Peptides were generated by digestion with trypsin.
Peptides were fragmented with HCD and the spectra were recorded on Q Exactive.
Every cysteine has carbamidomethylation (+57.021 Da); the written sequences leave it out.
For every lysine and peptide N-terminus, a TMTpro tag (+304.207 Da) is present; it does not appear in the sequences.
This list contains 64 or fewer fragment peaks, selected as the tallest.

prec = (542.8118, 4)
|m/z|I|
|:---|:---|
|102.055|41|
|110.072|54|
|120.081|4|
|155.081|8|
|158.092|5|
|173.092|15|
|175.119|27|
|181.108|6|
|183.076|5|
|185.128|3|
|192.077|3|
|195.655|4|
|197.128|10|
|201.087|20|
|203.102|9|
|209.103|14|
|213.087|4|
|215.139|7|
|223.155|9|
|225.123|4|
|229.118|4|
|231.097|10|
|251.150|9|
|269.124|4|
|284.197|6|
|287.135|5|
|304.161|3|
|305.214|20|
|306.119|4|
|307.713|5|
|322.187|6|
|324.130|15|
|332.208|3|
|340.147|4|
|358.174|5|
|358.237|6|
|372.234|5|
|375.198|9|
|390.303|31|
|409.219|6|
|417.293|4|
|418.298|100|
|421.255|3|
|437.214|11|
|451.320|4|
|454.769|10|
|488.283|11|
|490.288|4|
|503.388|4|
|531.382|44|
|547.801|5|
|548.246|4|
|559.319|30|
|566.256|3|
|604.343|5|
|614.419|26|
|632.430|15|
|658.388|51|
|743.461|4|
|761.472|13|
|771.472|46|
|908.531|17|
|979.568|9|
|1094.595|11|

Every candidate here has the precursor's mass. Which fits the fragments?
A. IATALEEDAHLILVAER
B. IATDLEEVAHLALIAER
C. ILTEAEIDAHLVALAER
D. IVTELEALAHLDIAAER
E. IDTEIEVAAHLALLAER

C, i.e. ILTEAEIDAHLVALAER. How many b and y ions does each candidate match? 4 for A, 5 for B, 18 for C, 5 for D and 5 for E.

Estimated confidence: 99%
Identified fragments: 102.055 -> immonium E, 110.072 -> immonium H, 158.092 -> y1-NH3, 173.092 -> EA-CO internal, 175.119 -> y1, 181.108 -> AH-CO internal, 183.076 -> EA-H2O internal, 185.128 -> AL internal, 197.128 -> LT-H2O internal, 201.087 -> EA internal, 203.102 -> TE-CO internal, 209.103 -> AH internal, 213.087 -> TE-H2O internal, 215.139 -> LT internal, 223.155 -> HL-CO internal, 229.118 -> ID internal, 231.097 -> TE internal, 251.150 -> HL internal, 284.197 -> LVA internal, 287.135 -> y2-NH3, 304.161 -> y2, 305.214 -> tag ion, 322.187 -> AHL internal, 324.130 -> DAH internal, 358.174 -> y3-NH3, 375.198 -> y3, 390.303 -> a1, 418.298 -> b1, 421.255 -> AHLV internal, 437.214 -> IDAH internal, 454.769 -> y8^2, 488.283 -> y4, 490.288 -> y9^2, 503.388 -> a2, 531.382 -> b2, 547.801 -> y10^2, 559.319 -> y5, 604.343 -> y11^2, 614.419 -> b3-H2O, 632.430 -> b3, 658.388 -> y6, 743.461 -> b4-H2O, 761.472 -> b4, 771.472 -> y7, 908.531 -> y8, 979.568 -> y9, 1094.595 -> y10